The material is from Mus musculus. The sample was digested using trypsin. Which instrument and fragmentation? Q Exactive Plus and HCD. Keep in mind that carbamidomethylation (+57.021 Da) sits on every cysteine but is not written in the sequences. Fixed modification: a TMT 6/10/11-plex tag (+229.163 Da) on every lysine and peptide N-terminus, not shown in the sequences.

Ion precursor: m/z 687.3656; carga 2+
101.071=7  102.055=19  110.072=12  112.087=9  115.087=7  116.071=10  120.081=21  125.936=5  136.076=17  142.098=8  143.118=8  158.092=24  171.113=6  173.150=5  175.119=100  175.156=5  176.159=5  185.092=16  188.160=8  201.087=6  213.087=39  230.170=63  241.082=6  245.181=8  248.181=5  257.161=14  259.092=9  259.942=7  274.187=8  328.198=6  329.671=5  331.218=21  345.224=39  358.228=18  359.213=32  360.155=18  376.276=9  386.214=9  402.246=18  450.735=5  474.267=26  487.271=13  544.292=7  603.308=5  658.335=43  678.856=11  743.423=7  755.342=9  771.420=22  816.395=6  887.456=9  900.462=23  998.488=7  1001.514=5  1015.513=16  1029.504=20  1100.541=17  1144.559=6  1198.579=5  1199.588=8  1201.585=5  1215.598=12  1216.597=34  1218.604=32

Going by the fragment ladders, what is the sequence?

Neutral mass 1372.717 Da (precursor m/z 687.3656, 2+).

y ions read from the C-terminal end; the starting point is water plus a proton (19.018):
y1 175.119: +156.101 = R
y2 274.187: +99.068 = V
y3 345.224: +71.037 = A
y4 474.267: +129.043 = E
y5 603.308: +129.041 = E
y? 887.456: +284.148 = a mass that would fit Q + R
y? 1015.513: +128.057 = Q
Gap from the last y ion to MH+: 358.21 = E with the terminal +229.16

b ions: N-terminus first, starting mass one proton (1.007):
b1 359.213: +358.206 = E with the terminal +229.16
b2 487.271: +128.058 = Q
b3 544.292: +57.021 = G
b4 658.335: +114.043 = N
b5 771.420: +113.085 = L/I
b6 900.462: +129.042 = E
b7 1029.504: +129.042 = E
b8 1100.541: +71.037 = A
Interval from the last b ion to the full peptide (MH+ less H2O): 255.17 = a mass that would fit R + V

We match the spectrum to EQGNIEEAVR, calculated mass 1372.715 Da. The steps do not tell L from I, so the letters chosen there are not shown by the ladders.

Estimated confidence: 99%
Marked peaks: 101.07 is immonium Q, 102.06 is immonium E, 112.09 is immonium R-NH3, 143.12 is AV-CO internal, 158.09 is y1-NH3+, 171.11 is AV internal, 175.12 is y1+, 201.09 is EA internal, 230.17 is intact tag, 241.08 is EE-H2O internal, 257.16 is y2-NH3+, 259.09 is EE internal, 274.19 is y2+, 328.20 is y3-NH3+, 331.22 is a1+, 345.22 is y3+, 359.21 is b1+, 474.27 is y4+, 487.27 is b2+, 544.29 is b3+, 603.31 is y5+, 658.34 is b4+, 678.86 is parent-NH3++, 743.42 is a5+, 771.42 is b5+, 887.46 is y8+, 900.46 is b6+, 998.49 is y9-NH3+, 1001.51 is a7+, 1015.51 is y9+, 1029.50 is b7+, 1100.54 is b8+